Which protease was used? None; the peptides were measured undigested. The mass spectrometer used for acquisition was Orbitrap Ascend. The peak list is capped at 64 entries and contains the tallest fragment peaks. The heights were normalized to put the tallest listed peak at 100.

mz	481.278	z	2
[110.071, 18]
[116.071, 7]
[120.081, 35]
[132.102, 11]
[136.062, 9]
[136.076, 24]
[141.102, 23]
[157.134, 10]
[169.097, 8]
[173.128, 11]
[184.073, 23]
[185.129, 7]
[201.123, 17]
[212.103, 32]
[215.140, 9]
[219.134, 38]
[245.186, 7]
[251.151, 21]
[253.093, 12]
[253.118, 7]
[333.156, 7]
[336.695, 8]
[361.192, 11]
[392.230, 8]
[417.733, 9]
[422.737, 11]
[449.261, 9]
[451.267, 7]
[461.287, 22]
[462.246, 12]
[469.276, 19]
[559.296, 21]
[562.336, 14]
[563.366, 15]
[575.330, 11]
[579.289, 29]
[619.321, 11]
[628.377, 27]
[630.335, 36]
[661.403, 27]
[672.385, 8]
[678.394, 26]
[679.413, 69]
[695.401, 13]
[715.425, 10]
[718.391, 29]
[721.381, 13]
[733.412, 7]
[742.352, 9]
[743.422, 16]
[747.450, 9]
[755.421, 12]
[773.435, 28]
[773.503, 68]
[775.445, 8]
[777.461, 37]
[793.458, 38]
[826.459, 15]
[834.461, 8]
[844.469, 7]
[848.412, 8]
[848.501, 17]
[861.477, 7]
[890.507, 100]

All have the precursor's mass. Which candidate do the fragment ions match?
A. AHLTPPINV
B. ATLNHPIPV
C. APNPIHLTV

C.

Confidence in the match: secure
Peak identities:
  890.51 y8
  679.41 y6
  219.13 y2
  793.46 y7
  630.34 b6
  661.40 y6-H2O
  141.10 a2
  461.29 int PIHL
  559.30 int PNPIH
  469.28 y4
  110.07 imm(H)
  201.12 y2-H2O
  743.42 b7
  826.46 b8-H2O
  562.34 int PIHLT
  462.25 int NPIH
  422.74 b8++
  715.43 a7
  672.39 int PNPIHL
  169.10 b2
  775.45 y7-H2O
  451.27 y4-H2O
  844.47 b8